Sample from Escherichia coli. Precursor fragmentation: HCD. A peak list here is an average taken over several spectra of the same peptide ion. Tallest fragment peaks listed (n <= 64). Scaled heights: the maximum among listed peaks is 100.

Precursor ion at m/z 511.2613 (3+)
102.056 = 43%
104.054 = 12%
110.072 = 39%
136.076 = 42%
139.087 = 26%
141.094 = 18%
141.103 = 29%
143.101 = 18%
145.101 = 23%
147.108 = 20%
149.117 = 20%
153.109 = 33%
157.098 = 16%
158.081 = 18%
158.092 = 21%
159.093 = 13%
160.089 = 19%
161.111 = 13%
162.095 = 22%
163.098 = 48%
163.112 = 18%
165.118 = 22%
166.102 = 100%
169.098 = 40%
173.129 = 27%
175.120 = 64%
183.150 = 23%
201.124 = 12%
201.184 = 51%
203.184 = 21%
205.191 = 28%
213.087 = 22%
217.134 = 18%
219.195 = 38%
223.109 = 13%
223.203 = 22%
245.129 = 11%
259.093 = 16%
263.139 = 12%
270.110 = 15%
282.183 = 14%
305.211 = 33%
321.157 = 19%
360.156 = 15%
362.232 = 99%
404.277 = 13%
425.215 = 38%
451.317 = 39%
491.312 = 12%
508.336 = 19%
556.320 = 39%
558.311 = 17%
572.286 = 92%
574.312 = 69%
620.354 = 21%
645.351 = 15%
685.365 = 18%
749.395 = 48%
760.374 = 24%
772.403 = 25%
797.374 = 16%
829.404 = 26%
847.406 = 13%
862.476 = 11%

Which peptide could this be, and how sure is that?
[+304.2054]-GPDADSLFSYR
Estimated confidence: high

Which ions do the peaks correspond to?
- y(1), 175.12
- y(3), 425.22
- y(4), 572.29
- y(5), 685.37
- y(6), 772.40
- b(1), 362.23
- b(3), 574.31
- b(4), 645.35
- b(5), 760.37
- b(6), 847.41
- y(1)-NH3, 158.09
- y(2)-NH3, 321.16
- b(6)-H2O, 829.40
- immonium Y, 136.08
- intact tag, 305.21

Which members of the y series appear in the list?
y1, y3, y4, y5 and y6.

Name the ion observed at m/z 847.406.
m/z 847.406 is identified as b(6), representing the first 6 residues (GPDADS), charge 1+.

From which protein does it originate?
NADH-quinone oxidoreductase subunit N (nuoN, P0AFF0), residues 353 to 363.